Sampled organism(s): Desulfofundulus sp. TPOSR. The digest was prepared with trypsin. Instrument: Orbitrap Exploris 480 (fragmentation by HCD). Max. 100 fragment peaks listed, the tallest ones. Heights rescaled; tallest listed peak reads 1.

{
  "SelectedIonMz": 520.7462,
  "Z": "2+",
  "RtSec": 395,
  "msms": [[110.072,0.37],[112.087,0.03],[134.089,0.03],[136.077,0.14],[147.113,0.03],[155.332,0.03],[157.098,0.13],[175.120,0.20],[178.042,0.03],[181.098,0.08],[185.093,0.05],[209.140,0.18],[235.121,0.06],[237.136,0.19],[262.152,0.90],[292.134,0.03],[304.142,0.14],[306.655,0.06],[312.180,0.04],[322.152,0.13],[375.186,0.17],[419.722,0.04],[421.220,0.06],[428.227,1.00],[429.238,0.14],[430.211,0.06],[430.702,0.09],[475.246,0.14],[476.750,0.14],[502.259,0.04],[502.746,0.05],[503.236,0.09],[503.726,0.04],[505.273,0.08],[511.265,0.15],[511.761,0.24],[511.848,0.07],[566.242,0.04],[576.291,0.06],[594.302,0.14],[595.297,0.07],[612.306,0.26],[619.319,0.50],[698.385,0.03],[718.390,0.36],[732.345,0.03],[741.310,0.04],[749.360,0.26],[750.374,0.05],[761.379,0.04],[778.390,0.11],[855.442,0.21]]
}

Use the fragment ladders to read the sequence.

The precursor's neutral mass is 1039.478 Da, given m/z 520.7462 and charge 2+.

The y ions, taken from the C-terminus, build up from water plus a proton (19.018):
y1 175.120: +156.102 = R
y2 312.180: +137.060 = H
y3 475.246: +163.066 = Y
y4 612.306: +137.060 = H
y5 749.360: +137.054 = H
Difference between MH+ and the last y ion: 291.13 = possibly Q + Y

Here is the b series, read from the N-terminus and starting from a proton (1.007):
b2 292.134: +291.127 = possibly Q + Y
b4 566.242: +274.108 = a mass that would fit H + H
From: last b ion; to: whole peptide (MH+ - H2O); difference: 456.23 = unidentified residues

These singly charged ions give only part of the sequence: [291.127 Da]HHYHR.

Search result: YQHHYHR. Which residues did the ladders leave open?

291.127 = YQ (calculated 291.122)
The whole peptide comes to 1039.474 Da, against 1039.478 measured.

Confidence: strong, 95%
What each peak is: 110.072 [H immonium], 112.087 [R-NH3 immonium], 136.077 [Y immonium], 175.120 [y(1)], 292.134 [b(2)], 306.655 [y(4)++], 312.180 [y(2)], 375.186 [y(5)++], 430.702 [y(6)-NH3++], 475.246 [y(3)], 566.242 [b(4)], 612.306 [y(4)], 732.345 [y(5)-NH3], 749.360 [y(5)]
Probable co-eluting peptide: SPHVNKDSR (2+), giving 185.093 [b(2)], 262.152 [y(2)], 322.152 [b(3)], 421.220 [b(4)], 505.273 [y(4)], 619.319 [y(5)], 718.390 [y(6)], 778.390 [b(7)]